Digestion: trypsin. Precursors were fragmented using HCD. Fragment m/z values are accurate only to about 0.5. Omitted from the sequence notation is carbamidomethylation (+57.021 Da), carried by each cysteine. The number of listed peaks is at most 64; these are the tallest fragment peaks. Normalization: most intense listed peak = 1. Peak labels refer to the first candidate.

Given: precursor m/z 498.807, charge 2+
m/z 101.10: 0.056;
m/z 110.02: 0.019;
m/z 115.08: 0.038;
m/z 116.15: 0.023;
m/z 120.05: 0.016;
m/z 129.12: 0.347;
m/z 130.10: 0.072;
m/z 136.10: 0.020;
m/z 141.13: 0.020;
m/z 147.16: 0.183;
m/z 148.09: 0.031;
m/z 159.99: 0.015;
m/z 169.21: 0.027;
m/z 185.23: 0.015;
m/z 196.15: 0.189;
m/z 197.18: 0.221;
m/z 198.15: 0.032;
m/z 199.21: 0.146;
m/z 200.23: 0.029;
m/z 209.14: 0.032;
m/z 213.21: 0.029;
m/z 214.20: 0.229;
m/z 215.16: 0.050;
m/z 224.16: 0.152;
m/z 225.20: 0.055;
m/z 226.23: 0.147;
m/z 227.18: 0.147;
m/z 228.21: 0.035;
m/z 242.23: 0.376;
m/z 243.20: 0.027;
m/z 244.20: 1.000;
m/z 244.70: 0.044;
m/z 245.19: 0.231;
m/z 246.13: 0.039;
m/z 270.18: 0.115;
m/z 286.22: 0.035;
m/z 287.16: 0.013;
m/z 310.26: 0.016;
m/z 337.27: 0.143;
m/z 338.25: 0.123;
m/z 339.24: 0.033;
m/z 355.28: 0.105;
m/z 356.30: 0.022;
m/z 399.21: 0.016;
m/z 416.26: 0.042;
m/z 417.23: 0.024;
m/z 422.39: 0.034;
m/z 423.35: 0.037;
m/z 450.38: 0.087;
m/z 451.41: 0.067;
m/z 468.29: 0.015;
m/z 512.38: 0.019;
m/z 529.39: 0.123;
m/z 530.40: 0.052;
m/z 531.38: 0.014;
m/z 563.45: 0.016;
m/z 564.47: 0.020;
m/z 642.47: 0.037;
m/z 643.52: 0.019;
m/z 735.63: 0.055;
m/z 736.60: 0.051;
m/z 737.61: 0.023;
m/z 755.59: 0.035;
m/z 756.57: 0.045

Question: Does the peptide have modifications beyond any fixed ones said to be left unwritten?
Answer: None.

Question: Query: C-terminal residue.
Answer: Lysine, i.e. K.

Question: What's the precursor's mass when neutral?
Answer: The value is 995.599 Da, the product of (m/z − 1.00728) and 2.

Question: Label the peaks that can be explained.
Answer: 101.10 a1, 129.12 y1-H2O, 147.16 y1, 214.20 a2, 224.16 b2-H2O, 226.23 y2-H2O, 227.18 y2-NH3, 242.23 b2, 244.20 y2, 337.27 b3-H2O, 355.28 b3, 356.30 b3 iso1, 416.26 y4, 450.38 b4-H2O, 529.39 y5, 530.40 y5 iso1, 563.45 b5-H2O, 642.47 y6, 643.52 y6 iso1, 755.59 y7

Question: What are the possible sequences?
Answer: QLLIIGDPK (prob. 0.99)

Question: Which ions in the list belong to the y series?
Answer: y1, y2, y4, y5, y6 and y7.

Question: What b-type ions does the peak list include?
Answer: b2 and b3.

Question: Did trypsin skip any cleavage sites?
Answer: The peptide contains none.